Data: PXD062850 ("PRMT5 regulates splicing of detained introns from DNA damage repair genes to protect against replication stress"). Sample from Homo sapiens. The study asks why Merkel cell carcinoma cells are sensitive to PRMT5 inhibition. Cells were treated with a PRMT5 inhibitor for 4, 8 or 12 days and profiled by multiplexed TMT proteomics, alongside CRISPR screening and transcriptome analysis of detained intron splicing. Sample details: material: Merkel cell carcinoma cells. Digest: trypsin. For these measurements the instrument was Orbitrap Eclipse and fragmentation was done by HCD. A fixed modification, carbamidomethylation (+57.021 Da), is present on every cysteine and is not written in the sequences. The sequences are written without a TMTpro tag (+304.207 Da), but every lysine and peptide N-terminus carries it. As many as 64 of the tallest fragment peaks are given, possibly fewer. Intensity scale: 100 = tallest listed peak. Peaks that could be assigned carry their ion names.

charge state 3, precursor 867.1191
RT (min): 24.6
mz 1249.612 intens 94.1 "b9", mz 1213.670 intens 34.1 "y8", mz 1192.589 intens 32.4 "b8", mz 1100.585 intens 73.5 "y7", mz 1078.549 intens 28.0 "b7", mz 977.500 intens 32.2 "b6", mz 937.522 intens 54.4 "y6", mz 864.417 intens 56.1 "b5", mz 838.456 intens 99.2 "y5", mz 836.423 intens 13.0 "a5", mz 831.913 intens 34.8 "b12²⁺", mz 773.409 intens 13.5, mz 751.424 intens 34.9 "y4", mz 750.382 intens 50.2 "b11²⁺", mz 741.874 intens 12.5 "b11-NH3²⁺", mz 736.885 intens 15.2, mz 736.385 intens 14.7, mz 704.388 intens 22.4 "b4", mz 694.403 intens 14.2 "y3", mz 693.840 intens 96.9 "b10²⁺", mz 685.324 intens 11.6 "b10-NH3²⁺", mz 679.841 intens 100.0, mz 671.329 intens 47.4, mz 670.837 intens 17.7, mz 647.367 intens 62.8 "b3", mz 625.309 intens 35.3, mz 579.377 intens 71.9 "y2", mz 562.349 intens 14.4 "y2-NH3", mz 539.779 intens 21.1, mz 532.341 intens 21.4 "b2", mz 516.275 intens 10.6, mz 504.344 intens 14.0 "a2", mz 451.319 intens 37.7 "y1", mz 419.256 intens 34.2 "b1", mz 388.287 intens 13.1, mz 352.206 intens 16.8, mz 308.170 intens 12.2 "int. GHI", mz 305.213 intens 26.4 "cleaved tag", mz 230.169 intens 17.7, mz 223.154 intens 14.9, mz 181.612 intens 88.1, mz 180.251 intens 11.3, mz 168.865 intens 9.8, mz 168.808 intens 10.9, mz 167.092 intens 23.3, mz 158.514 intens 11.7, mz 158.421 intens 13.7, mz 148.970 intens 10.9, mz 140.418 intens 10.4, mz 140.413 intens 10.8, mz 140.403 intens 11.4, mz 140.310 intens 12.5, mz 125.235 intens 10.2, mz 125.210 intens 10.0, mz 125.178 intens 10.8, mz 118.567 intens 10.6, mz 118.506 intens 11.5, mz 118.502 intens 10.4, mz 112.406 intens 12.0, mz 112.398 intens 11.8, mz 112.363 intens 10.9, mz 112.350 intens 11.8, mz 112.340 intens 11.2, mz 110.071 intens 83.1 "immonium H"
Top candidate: NIDGCLTNGHIYVSGDQK
Confidence: confident
PTMs: only the fixed ones
Formula: C99[13C]14H181N27[15N]4O36S
Theoretical neutral mass: 2598.3357 Da
Precursor error: -0.1 ppm
Source protein: N-acylneuraminate cytidylyltransferase (CMAS, Q8NFW8)
Protein's organism: Homo sapiens
Precursor neutral mass: 2598.335 Da